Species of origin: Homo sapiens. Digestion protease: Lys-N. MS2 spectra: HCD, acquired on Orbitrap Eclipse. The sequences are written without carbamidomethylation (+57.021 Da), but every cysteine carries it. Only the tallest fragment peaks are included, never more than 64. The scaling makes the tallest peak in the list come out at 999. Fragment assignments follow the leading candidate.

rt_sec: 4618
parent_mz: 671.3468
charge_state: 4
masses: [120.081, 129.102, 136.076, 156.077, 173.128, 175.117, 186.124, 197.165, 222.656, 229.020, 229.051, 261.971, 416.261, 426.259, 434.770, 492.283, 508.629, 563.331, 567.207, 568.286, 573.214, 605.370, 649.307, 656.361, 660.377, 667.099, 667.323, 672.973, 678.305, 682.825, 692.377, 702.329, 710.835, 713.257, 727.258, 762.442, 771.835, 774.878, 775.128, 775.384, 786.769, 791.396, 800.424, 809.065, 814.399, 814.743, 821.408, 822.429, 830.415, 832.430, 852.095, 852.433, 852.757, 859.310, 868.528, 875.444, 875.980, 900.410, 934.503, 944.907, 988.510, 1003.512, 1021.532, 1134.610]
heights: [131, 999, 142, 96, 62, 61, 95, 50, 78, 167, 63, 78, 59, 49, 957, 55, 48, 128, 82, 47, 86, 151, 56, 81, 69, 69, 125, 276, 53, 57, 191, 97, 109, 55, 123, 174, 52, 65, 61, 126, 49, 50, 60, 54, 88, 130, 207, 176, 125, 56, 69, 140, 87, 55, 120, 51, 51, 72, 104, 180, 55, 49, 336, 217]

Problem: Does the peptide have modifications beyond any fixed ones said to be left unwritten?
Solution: No, nothing to report.

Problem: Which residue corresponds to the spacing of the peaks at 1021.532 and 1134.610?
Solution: A residue mass of 113.084, that of leucine or isoleucine (L/I), matches the observed gap of 113.078.

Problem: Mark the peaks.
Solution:
120.081,imm F
186.124,b3-H2O^2+
416.261,y4
563.331,y5
660.377,y12^2+
667.099,p-NH3^4+
692.377,y6
702.329,b12-NH3^2+
710.835,b12^2+
774.878,b13^2+
814.399,y21^3+
821.408,y7
822.429,b14-H2O^2+
852.095,y22^3+
852.433,y22^3+ M+1
934.503,y8
1003.512,b8-NH3
1021.532,y9
1134.610,y10

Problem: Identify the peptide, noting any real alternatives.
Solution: KIFRQMDTNNDGKLSLEEFIRGA
Probability correct: 0.99
Lower-ranked matches: none

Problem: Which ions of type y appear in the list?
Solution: y4, y5, y6, y7, y8, y9, y10, y12, y21 and y22.

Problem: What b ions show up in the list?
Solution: b12 and b13.

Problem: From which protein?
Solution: Neuron-specific calcium-binding protein hippocalcin (HPCA, P84074), residues 151 to 173; number of other genes with the same peptide: 1.

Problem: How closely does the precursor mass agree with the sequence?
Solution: Compared with the calculated m/z (671.3472), the error amounts to -0.5 ppm.